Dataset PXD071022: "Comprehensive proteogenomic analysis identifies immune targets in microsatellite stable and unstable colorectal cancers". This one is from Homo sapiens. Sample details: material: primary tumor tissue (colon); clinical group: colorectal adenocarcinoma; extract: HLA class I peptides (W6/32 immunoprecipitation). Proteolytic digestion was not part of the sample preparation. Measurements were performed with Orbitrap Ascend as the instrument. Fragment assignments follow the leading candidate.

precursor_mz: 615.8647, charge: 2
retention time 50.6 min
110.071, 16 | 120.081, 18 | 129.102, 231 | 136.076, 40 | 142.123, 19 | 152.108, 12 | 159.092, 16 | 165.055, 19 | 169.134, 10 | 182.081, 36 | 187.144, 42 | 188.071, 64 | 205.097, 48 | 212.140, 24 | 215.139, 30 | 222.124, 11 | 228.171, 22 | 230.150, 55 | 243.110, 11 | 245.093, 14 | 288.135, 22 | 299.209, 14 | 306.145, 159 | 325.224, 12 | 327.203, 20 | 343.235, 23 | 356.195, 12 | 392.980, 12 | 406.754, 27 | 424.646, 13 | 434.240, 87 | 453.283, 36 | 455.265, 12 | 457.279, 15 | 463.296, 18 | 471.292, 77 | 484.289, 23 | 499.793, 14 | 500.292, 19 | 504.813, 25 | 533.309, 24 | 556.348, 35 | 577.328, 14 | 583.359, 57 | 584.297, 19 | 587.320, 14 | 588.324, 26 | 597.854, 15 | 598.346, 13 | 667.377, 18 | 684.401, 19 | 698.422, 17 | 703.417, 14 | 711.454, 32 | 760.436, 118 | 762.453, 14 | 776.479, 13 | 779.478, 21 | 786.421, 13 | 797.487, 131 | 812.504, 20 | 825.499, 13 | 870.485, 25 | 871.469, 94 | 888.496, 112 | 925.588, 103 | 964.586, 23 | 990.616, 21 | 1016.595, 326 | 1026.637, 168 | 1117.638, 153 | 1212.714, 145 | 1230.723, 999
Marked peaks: y_1 +W = 205.097 | y_2 +T = 306.145 | y_3 +K = 434.240 | y_4 +V = 533.309 | y_6 +GL = 703.417 | y_7 +G = 760.436 | y_8 +Q = 888.496 | y_9 +K = 1016.595 | y_10 +T = 1117.638 | b_2 +LT = 215.139 | b_3 +K = 343.235 | b_4 +Q = 471.292 | b_7 +GGL = 698.422 | b_8 +V = 797.487 | b_9 +K = 925.588 | b_9++ = 463.296 | b_10 +T = 1026.637 | y_2-H2O = 288.135 | y_8-H2O = 870.485 | y_8-NH3 = 871.469 | y_9-H2O++ = 499.793 | b_3-H2O = 325.224 | b_4-H2O = 453.283 | b_8-H2O = 779.478 | b_10-H2O++ = 504.813 | a_2 = 187.144 | p = 1230.723 | internal TK-H2O = 212.140 | internal VK = 228.171 | internal TK = 230.150 | internal QGG = 243.110 | internal GGLV = 327.203 | internal QGGL = 356.195 | imm. W = 159.092
Top candidate: LTKQGGLVKTW
Chance of being right: 99%
Lower-ranked matches: none found
Theoretical neutral mass: 1229.7132 Da; Precursor error: +1.3 ppm; Intensity explained: 73%; Bonds covered: 9 of 10; Protein match: Dual adapter for phosphotyrosine and 3-phosphotyrosine and 3-phosphoinositide (DAPP1, Q9UN19); Taxon: Homo sapiens; Residues whose order the peaks leave open: G6-L7